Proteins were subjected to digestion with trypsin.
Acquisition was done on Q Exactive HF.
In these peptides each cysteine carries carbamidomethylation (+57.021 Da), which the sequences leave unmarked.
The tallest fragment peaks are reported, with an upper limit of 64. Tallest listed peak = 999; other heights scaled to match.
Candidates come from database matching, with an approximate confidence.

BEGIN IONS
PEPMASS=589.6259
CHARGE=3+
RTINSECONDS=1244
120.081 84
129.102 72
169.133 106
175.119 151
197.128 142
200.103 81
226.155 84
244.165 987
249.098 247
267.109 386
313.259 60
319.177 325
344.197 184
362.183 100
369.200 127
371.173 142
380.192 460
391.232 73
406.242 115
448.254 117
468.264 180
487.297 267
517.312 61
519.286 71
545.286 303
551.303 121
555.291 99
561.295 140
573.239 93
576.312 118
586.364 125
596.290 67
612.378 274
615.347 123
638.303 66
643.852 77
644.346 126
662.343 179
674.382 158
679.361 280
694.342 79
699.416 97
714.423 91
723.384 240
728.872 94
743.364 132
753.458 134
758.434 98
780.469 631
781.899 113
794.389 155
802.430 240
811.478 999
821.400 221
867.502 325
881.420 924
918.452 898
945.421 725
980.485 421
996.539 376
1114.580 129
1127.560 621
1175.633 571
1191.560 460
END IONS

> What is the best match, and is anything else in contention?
{"EHIPVFVSDQM(ox)VGHR": "99%"}

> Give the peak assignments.
120.081 (imm. F), 175.119 (y1), 249.098 (b2-H2O), 267.109 (b2), 344.197 (int. PVF), 362.183 (b3-H2O), 369.200 (y3), 380.192 (b3), 468.264 (y4), 551.303 (y5-CH4SO), 576.312 (b5), 596.290 (y10^2+), 662.343 (y12-CH4SO^2+), 679.361 (y6-CH4SO), 694.342 (y12^2+), 723.384 (b6), 743.364 (y6), 794.389 (y7-CH4SO), 881.420 (y8-CH4SO), 945.421 (y8), 980.485 (y9-CH4SO), 1127.560 (y10-CH4SO), 1191.560 (y10)

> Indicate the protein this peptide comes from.
Small ribosomal subunit protein uS19c (rps19, P59776), residues 56 to 70.

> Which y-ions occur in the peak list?
y1, y3, y4, y6, y8, y10 and y12.

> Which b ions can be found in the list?
b2, b3, b5 and b6.